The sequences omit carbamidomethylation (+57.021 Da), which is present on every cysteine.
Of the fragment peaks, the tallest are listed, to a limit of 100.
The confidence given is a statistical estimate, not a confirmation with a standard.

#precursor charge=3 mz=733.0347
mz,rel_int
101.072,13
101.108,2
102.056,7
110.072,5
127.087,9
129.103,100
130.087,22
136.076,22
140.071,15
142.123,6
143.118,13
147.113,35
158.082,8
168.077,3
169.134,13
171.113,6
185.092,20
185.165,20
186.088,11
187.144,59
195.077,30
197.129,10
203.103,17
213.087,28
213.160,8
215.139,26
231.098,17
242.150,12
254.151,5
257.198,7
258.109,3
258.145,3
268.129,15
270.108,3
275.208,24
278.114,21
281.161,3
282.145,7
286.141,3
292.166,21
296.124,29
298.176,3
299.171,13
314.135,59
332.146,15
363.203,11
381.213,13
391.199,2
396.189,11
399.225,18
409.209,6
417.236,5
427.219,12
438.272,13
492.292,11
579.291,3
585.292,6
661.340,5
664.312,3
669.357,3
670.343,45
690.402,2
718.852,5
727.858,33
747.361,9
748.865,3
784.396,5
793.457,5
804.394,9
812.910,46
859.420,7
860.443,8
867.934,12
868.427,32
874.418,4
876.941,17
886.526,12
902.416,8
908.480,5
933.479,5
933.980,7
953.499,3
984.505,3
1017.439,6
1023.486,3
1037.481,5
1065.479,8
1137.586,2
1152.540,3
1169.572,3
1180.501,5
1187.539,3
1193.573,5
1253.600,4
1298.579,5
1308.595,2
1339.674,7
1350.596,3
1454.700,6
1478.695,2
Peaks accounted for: y1 +K = 147.113; y2 +K = 275.208; y3 +Y = 438.272; y7 = 953.499; y9 +SE = 1169.572; y9²⁺ = 585.292; y11 +GL = 1339.674; y11²⁺ = 670.343; y12 +D = 1454.700; y12²⁺ = 727.858; y13²⁺ +L = 784.396; y14²⁺ +G = 812.910; y15²⁺ +Q = 876.941; y16²⁺ +I = 933.479; b2 +ET = 231.098; b3 +T = 332.146; y1-H2O = 129.103; y1-NH3 = 130.087; y2-H2O = 257.198; y9-NH3 = 1152.540; y11-H2O²⁺ = 661.340; y12-H2O²⁺ = 718.852; y14-NH3²⁺ = 804.394; y15-H2O²⁺ = 867.934; y15-NH3²⁺ = 868.427; b2-H2O = 213.087; b3-H2O = 314.135; b4-H2O = 427.219; a1 = 102.056; a2 = 203.103; internal GL-CO = 143.118; internal GL = 171.113; internal QG = 186.088; internal TI-CO = 187.144; internal TI-H2O = 197.129; internal TI = 215.139; internal IQ = 242.150; internal GLS = 258.145; internal GLD = 286.141; internal YK = 292.166; internal IQG = 299.171; internal LDGL = 399.225; imm(Q) = 101.072; imm(K) = 101.108; imm(Y) = 136.076; y16²⁺ 13C = 933.980
Best candidate: ETTIQGLDGLSERCAQYKK (prob. 99%)
Monoisotopic mass: 2196.0845 Da | Protein match: Fructose-bisphosphate aldolase B (Aldob, Q91Y97) | Protein positions: 122-140 | Protein's organism: Mus musculus | Measured neutral mass: 2196.082 Da | Stretches of unproven order: E1-T2, G9-L10, S11-E12, R13-Q16

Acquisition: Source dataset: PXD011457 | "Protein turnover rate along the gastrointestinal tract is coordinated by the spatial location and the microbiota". The sample was sourced from Mus musculus. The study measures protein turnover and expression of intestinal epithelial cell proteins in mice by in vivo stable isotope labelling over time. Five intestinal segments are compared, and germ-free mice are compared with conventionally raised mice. Sample details: fraction: SAX fraction pH 11. Digestion: trypsin. Spectra were acquired by HCD fragmentation.